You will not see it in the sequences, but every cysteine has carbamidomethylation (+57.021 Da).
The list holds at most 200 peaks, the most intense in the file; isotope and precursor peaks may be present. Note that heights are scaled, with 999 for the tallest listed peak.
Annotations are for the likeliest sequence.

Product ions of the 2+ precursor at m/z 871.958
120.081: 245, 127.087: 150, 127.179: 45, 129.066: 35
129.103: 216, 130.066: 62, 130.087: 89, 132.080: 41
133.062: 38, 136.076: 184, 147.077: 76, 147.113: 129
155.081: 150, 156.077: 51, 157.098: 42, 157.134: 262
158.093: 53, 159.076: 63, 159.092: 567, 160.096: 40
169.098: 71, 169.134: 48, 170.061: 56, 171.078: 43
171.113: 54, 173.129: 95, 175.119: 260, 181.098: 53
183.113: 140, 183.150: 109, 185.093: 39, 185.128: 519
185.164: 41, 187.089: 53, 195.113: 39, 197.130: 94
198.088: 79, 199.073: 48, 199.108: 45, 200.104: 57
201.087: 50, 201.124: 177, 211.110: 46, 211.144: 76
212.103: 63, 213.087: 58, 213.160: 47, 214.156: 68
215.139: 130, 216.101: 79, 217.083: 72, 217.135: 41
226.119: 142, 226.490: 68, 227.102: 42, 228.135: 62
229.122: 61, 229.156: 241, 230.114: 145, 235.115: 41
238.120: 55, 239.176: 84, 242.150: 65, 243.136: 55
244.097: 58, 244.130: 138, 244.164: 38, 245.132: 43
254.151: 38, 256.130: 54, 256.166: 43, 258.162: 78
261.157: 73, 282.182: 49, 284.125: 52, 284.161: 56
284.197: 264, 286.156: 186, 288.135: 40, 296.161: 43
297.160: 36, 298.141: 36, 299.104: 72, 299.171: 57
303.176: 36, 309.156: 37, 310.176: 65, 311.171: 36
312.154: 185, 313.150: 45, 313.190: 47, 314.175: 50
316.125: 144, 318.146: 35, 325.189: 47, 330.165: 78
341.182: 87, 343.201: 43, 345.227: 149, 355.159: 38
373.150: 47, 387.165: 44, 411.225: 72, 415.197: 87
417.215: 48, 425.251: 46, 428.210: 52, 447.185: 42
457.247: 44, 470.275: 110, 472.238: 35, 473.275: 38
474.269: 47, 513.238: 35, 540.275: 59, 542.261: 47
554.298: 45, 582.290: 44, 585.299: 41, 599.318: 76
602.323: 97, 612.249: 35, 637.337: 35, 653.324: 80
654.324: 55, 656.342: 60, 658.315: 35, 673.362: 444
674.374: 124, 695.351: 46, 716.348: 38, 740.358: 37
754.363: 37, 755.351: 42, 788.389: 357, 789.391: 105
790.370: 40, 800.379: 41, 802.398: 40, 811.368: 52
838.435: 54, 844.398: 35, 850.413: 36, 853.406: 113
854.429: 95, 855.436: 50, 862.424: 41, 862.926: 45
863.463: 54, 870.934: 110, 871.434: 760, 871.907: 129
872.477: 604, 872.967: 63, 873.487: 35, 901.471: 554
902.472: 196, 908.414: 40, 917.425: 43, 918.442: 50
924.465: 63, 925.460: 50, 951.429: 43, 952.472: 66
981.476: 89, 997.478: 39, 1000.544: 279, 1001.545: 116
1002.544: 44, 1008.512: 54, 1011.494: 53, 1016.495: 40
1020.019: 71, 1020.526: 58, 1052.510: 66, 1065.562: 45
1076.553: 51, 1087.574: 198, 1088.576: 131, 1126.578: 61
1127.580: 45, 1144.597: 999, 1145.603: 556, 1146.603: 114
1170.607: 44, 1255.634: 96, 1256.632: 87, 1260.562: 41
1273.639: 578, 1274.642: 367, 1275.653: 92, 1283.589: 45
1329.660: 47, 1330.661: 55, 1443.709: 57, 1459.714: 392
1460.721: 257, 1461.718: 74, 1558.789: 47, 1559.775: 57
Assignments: 175.12 y1+ +R; 345.23 y3+ +GI; 474.27 y4+ +E; 602.32 y5+ +Q; 673.36 y6+ +A; 788.39 y7+ +D; 901.47 y8+ +L; 1000.54 y9+ +V; 1087.57 y10+ +S; 1144.60 y11+ +G; 1273.64 y12+ +E; 1459.71 y13+ +W; 1558.79 y14+ +V; 185.13 b2+ +AL; 284.20 b3+ +V; 470.28 b4+ +W; 599.32 b5+ +E; 656.34 b6+ +G; 158.09 y1-NH3+; 585.30 y5-NH3+; 1126.58 y11-H2O+; 1255.63 y12-H2O+; 157.13 a2+; 171.11 internal GI; 185.16 internal LV-CO; 200.10 internal AQ; 213.16 internal LV; 226.12 internal GSV-H2O; 244.13 internal GSV; 258.16 internal VW-CO; 286.16 internal VW; 373.15 internal WEG; 415.20 internal VWE; 159.09 immonium W; 160.10 immonium W iso1; 245.13 internal GSV iso1; 789.39 y7+ iso1; 902.47 y8+ iso1; 1001.55 y9+ iso1; 1002.54 y9+ iso2; 1088.58 y10+ iso1; 1127.58 y11-H2O+ iso1; 1145.60 y11+ iso1; 1146.60 y11+ iso2; 1256.63 y12-H2O+ iso1; 1274.64 y12+ iso1; 1275.65 y12+ iso2; 1460.72 y13+ iso1; 1461.72 y13+ iso2
Candidate sequences:
- ALVWEGSVLDAQEGIR | almost certain, 99%
Monoisotopic mass: 1741.8999 Da; Bond coverage: 13 of 15; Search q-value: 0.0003; Measured neutral mass: 1741.901 Da

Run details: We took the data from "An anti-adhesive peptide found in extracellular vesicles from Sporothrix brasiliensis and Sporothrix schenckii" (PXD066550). The sample derives from Sporothrix sp. Digestion enzyme: trypsin. The mass spectrometer used was Orbitrap Exploris 480, with HCD as the fragmentation method.